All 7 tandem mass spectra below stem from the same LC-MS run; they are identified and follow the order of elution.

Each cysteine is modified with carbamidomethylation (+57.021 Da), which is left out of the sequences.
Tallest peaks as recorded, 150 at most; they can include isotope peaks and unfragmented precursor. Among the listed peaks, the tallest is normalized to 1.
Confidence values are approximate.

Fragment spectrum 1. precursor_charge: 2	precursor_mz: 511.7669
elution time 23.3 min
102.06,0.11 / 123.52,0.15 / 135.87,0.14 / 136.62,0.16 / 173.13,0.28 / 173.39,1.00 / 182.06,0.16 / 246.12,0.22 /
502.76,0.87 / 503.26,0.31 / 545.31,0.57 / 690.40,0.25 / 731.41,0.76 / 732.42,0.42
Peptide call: QYSVALGER
Est. probability: 0.90
Chemical formula: C44H71N13O15
Mass error: -0.0 ppm
Taxon: Ferrimicrobium acidiphilum
Matched peaks: 502.76 -> precursor-H2O²⁺; 545.31 -> y5; 731.41 -> y7; 732.42 -> y7 iso1

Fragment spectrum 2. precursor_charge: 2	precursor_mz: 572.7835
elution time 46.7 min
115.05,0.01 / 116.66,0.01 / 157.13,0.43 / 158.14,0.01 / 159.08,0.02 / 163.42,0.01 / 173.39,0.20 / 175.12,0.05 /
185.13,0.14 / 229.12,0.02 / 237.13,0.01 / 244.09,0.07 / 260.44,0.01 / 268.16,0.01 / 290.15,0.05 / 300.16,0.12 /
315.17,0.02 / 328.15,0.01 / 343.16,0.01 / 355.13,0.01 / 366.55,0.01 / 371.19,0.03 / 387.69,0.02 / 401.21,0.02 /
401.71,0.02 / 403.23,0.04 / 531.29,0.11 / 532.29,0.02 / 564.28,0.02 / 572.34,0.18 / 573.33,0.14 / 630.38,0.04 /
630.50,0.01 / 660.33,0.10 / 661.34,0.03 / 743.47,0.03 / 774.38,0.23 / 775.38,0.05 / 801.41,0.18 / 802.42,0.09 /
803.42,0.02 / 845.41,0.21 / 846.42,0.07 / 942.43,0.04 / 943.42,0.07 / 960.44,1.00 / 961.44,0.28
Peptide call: AIDANEQLDR
Est. probability: 0.99
Chemical formula: C46H77N15O19
Mass error: +0.4 ppm
Taxon: Ferrimicrobium acidiphilum
Matched peaks: 157.13 -> a2; 158.14 -> a2 iso1; 175.12 -> y1; 185.13 -> b2; 229.12 -> int. ID; 244.09 -> int. NE; 290.15 -> y2; 300.16 -> b3; 371.19 -> b4; 387.69 -> y6²⁺; 403.23 -> y3; 531.29 -> y4; 532.29 -> y4 iso1; 660.33 -> y5; 661.34 -> y5 iso1; 774.38 -> y6; 775.38 -> y6 iso1; 845.41 -> y7; 846.42 -> y7 iso1; 942.43 -> y8-H2O; 943.42 -> y8-NH3; 960.44 -> y8; 961.44 -> y8 iso1

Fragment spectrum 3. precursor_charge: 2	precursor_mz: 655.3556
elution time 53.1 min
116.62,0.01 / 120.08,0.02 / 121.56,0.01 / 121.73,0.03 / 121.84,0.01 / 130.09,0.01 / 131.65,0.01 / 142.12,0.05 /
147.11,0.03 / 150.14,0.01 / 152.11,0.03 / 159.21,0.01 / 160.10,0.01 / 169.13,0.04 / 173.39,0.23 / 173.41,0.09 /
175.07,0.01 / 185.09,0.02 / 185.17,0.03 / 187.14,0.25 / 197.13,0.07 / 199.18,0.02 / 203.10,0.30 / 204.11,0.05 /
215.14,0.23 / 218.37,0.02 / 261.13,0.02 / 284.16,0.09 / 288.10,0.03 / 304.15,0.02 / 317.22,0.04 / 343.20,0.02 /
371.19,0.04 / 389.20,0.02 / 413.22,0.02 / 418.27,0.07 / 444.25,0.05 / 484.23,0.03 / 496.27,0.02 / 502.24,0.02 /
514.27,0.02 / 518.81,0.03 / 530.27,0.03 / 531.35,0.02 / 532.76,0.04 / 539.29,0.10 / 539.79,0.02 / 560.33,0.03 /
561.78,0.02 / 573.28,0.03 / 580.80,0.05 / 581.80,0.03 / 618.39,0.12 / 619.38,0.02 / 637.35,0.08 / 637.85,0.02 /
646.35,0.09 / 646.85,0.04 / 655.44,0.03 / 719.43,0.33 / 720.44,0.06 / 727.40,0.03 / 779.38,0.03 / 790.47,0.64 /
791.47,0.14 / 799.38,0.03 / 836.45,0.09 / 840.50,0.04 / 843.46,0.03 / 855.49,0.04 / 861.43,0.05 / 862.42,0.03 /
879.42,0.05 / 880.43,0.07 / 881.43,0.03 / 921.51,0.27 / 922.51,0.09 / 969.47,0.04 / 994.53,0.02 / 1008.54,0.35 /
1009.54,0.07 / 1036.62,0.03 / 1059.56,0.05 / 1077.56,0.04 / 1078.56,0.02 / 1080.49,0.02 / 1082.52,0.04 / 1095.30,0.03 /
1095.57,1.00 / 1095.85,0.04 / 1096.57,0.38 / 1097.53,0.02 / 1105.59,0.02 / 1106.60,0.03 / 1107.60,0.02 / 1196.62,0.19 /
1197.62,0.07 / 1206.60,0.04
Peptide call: LTSSMATSLTGLK
Est. probability: 0.99
Chemical formula: C55H100N14O20S
Mass error: +0.6 ppm
Taxon: Ferrimicrobium acidiphilum
Matched peaks: 130.09 -> y1-NH3; 147.11 -> y1; 175.07 -> int. SS; 187.14 -> a2; 197.13 -> b2-H2O; 215.14 -> b2; 284.16 -> b3-H2O; 317.22 -> y3; 371.19 -> b4-H2O; 389.20 -> b4; 418.27 -> y4; 502.24 -> b5-H2O; 531.35 -> y5; 539.29 -> y11-H2O²⁺; 573.28 -> b6-H2O; 618.39 -> y6; 646.35 -> precursor-H2O²⁺; 646.85 -> precursor-H2O²⁺ iso1; 719.43 -> y7; 720.44 -> y7 iso1; 790.47 -> y8; 791.47 -> y8 iso1; 921.51 -> y9; 922.51 -> y9 iso1; 1008.54 -> y10; 1009.54 -> y10 iso1; 1077.56 -> y11-H2O; 1078.56 -> y11-H2O iso1; 1095.57 -> y11; 1096.57 -> y11 iso1; 1196.62 -> y12; 1197.62 -> y12 iso1

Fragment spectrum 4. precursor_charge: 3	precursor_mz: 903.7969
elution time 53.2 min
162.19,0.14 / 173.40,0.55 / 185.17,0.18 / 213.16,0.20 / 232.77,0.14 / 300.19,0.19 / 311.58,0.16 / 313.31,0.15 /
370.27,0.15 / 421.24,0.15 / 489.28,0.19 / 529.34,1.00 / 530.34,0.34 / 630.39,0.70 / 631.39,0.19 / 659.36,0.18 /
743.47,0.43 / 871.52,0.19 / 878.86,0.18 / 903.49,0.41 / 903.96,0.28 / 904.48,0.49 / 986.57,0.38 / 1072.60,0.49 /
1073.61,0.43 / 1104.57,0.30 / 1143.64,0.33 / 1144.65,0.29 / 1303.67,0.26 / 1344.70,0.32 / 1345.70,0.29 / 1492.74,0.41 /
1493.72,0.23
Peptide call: VISLQTYANNIDSM[+15.9949]ASNQITPTAIK
Est. probability: 0.90
Chemical formula: C116H193N31O41S
Mass error: -0.1 ppm
Matched peaks: 185.17 -> a2; 213.16 -> b2; 300.19 -> b3; 529.34 -> y5; 530.34 -> y5 iso1; 630.39 -> y6; 631.39 -> y6 iso1; 743.47 -> y7; 871.52 -> y8; 1072.60 -> y10; 1073.61 -> y10 iso1; 1104.57 -> b10; 1143.64 -> y11; 1492.74 -> y14

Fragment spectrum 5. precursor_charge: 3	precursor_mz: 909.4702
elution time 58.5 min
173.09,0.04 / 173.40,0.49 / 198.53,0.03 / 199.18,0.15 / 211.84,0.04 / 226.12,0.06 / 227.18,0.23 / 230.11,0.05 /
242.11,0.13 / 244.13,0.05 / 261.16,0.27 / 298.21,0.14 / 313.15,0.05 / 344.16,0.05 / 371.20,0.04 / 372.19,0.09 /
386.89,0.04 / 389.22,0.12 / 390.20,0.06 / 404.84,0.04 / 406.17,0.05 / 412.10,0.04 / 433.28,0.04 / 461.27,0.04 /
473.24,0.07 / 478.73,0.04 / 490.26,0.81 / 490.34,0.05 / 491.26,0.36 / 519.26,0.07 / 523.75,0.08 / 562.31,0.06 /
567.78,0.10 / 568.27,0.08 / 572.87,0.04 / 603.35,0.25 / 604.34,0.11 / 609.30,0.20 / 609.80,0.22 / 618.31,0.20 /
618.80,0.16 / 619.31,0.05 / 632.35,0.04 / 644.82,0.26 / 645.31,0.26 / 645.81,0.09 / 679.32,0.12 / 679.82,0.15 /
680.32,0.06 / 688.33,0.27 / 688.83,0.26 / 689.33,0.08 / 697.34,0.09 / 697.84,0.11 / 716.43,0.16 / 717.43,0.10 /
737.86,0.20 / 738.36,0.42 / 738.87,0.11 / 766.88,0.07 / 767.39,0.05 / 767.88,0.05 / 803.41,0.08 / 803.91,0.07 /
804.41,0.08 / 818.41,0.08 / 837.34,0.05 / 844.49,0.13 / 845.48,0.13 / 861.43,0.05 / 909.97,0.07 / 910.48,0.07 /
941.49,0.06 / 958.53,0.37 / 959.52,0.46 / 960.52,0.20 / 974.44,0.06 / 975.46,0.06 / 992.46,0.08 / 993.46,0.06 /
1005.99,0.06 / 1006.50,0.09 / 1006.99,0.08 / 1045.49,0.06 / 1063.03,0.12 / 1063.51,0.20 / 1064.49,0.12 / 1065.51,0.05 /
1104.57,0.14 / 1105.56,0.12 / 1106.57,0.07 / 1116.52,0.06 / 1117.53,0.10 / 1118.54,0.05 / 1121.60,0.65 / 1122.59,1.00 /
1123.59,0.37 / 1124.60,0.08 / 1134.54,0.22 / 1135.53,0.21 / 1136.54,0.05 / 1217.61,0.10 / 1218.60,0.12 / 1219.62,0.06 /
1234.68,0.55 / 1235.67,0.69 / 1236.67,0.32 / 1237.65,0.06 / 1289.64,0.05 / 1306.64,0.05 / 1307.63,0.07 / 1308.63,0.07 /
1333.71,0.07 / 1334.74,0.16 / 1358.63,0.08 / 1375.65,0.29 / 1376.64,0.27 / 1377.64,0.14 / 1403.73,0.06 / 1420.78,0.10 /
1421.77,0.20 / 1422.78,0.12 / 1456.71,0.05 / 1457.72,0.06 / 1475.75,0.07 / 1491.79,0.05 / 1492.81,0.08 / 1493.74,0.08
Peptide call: LIAYNDQSSAATASVLYNQLITQNK
Est. probability: 0.99
Chemical formula: C119H192N32O41
Mass error: -1.3 ppm
Taxon: Ferrimicrobium acidiphilum
Matched peaks: 199.18 -> a2; 227.18 -> b2; 230.11 -> int. SAA; 244.13 -> y2-NH3; 261.16 -> y2; 298.21 -> b3; 344.16 -> int. TQN; 371.20 -> y3-H2O; 372.19 -> y3-NH3; 389.22 -> y3; 406.17 -> int. YNQ; 433.28 -> a4; 461.27 -> b4; 473.24 -> y4-NH3; 490.26 -> y4; 519.26 -> int. LYNQ; 603.35 -> y5; 716.43 -> y6; 818.41 -> b7; 844.49 -> y7; 845.48 -> y7 iso1; 958.53 -> y8; 1063.51 -> b10; 1104.57 -> y9-NH3; 1105.56 -> y9-NH3 iso1; 1106.57 -> y9-NH3 iso2; 1121.60 -> y9; 1134.54 -> b11; 1234.68 -> y10; 1306.64 -> b13; 1375.65 -> b14-H2O; 1376.64 -> b14-H2O iso1; 1377.64 -> b14-H2O iso2; 1420.78 -> y12

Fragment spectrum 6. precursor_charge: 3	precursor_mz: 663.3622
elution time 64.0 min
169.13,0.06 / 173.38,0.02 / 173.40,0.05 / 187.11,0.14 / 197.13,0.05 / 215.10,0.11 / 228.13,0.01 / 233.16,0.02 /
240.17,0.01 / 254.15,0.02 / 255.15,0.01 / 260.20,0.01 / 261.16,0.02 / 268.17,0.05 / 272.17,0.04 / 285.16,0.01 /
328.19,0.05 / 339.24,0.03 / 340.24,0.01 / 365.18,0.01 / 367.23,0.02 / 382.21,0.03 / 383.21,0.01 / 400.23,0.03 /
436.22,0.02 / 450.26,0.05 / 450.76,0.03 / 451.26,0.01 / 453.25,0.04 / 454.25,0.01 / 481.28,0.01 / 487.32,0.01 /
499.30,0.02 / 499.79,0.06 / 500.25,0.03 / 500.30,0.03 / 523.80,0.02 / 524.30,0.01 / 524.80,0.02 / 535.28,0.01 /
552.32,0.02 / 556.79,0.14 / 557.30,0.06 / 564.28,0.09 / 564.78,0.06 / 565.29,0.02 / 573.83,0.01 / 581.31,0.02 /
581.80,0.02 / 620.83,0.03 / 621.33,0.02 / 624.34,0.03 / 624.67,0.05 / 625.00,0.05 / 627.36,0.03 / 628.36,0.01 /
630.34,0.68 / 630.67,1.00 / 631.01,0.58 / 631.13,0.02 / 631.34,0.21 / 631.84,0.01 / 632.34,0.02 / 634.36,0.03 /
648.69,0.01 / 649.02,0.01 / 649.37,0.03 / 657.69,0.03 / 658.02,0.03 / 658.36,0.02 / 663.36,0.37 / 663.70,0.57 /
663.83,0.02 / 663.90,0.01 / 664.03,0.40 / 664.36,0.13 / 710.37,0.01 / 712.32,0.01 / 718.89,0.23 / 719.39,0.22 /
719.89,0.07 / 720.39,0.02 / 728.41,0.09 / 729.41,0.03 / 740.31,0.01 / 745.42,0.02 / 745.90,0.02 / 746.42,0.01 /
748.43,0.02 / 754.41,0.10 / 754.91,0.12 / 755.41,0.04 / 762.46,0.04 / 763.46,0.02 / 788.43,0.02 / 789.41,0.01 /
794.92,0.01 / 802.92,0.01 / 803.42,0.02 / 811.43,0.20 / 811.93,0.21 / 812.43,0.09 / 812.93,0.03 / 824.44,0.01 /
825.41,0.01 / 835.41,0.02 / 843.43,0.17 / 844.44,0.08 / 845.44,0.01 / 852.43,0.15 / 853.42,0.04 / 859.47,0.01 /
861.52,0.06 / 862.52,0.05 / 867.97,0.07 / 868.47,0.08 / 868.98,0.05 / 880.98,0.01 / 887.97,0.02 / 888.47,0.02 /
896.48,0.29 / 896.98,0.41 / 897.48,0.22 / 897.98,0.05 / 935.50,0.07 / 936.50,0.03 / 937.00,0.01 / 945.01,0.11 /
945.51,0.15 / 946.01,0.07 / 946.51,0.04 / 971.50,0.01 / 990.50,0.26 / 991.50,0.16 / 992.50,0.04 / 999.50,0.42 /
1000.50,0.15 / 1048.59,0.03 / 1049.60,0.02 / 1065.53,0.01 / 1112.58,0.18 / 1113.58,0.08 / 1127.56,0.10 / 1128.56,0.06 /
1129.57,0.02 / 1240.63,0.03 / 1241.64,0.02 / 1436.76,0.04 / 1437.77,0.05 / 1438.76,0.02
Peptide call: VPGLNAPVLHFDTQVQPR
Est. probability: 0.99
Chemical formula: C90H142N26O25
Mass error: +0.4 ppm
Taxon: Ferrimicrobium acidiphilum
Matched peaks: 169.13 -> a2; 197.13 -> b2; 254.15 -> b3; 255.15 -> y2-NH3; 268.17 -> int. PGL; 272.17 -> y2; 285.16 -> int. GLN; 339.24 -> a4; 340.24 -> a4 iso1; 367.23 -> b4; 382.21 -> int. PGLN; 383.21 -> int. PGLN iso1; 400.23 -> y3; 453.25 -> int. QVQP; 454.25 -> int. QVQP iso1; 481.28 -> b5; 499.30 -> y4; 499.79 -> b10²⁺; 535.28 -> b6-NH3; 552.32 -> b6; 564.28 -> y9²⁺; 564.78 -> y9²⁺ iso1; 565.29 -> y9²⁺ iso2; 620.83 -> y10²⁺; 621.33 -> y10²⁺ iso1; 627.36 -> y5; 628.36 -> y5 iso1; 630.34 -> y17³⁺; 630.67 -> y17³⁺ iso1; 631.01 -> y17³⁺ iso2; 631.34 -> y17³⁺ iso3; 649.37 -> b7; 657.69 -> precursor-NH3³⁺; 658.02 -> precursor-NH3³⁺ iso1; 658.36 -> precursor-NH3³⁺ iso2; 663.36 -> precursor³⁺; 663.70 -> precursor³⁺ iso1; 664.03 -> precursor³⁺ iso2; 664.36 -> precursor³⁺ iso3; 710.37 -> y12-NH3²⁺; 718.89 -> y12²⁺; 719.39 -> y12²⁺ iso1; 719.89 -> y12²⁺ iso2; 720.39 -> y12²⁺ iso3; 728.41 -> y6; 729.41 -> y6 iso1; 745.90 -> y13-NH3²⁺; 748.43 -> b8; 754.41 -> y13²⁺; 754.91 -> y13²⁺ iso1; 755.41 -> y13²⁺ iso2; 811.43 -> y14²⁺; 811.93 -> y14²⁺ iso1; 812.43 -> y14²⁺ iso2; 812.93 -> y14²⁺ iso3; 843.43 -> y7; 844.44 -> y7 iso1; 845.44 -> y7 iso2; 861.52 -> b9; 862.52 -> b9 iso1; 867.97 -> y15²⁺; 868.47 -> y15²⁺ iso1; 868.98 -> y15²⁺ iso2; 887.97 -> y16-NH3²⁺; 888.47 -> y16-NH3²⁺ iso1; 896.48 -> y16²⁺; 896.98 -> y16²⁺ iso1; 897.48 -> y16²⁺ iso2; 897.98 -> y16²⁺ iso3; 945.01 -> y17²⁺; 945.51 -> y17²⁺ iso1; 946.01 -> y17²⁺ iso2; 946.51 -> y17²⁺ iso3; 990.50 -> y8; 991.50 -> y8 iso1; 992.50 -> y8 iso2; 1127.56 -> y9; 1128.56 -> y9 iso1; 1129.57 -> y9 iso2; 1240.63 -> y10; 1241.64 -> y10 iso1; 1436.76 -> y12; 1437.77 -> y12 iso1; 1438.76 -> y12 iso2

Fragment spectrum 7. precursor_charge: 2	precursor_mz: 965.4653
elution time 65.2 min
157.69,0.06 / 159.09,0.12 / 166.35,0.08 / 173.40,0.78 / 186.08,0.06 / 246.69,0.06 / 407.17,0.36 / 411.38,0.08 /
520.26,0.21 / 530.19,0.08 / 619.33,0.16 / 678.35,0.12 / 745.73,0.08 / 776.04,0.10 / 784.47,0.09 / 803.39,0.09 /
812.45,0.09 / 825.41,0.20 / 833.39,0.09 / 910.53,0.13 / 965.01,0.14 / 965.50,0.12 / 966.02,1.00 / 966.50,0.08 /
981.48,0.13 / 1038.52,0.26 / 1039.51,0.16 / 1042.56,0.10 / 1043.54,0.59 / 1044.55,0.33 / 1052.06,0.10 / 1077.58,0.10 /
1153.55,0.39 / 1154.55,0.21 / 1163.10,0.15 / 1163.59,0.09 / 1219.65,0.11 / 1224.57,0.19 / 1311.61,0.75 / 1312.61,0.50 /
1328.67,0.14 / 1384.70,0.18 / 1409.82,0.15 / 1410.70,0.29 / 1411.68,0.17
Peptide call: GYWLVSADGGVFNFGNAR
Est. probability: 0.90
Chemical formula: C89H124N24O25
Mass error: -0.5 ppm
Taxon: Ferrimicrobium acidiphilum
Matched peaks: 159.09 -> immonium W; 407.17 -> b3; 520.26 -> b4; 619.33 -> b5; 825.41 -> y7; 1038.52 -> y10; 1153.55 -> y11; 1154.55 -> y11 iso1; 1224.57 -> y12; 1311.61 -> y13; 1312.61 -> y13 iso1; 1410.70 -> y14

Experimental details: The sample was obtained from Ferrimicrobium acidiphilum DSM 19497. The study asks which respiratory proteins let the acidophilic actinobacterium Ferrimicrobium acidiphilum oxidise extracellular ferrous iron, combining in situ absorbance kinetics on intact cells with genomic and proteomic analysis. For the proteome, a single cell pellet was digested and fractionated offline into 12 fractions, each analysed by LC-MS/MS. The sample: run type: fraction series; strain: DSM 19497; material: cells; fraction: basic reverse phase fraction 01. Cleaved with trypsin. The instrument in this experiment was Orbitrap Fusion; ions were fragmented by HCD.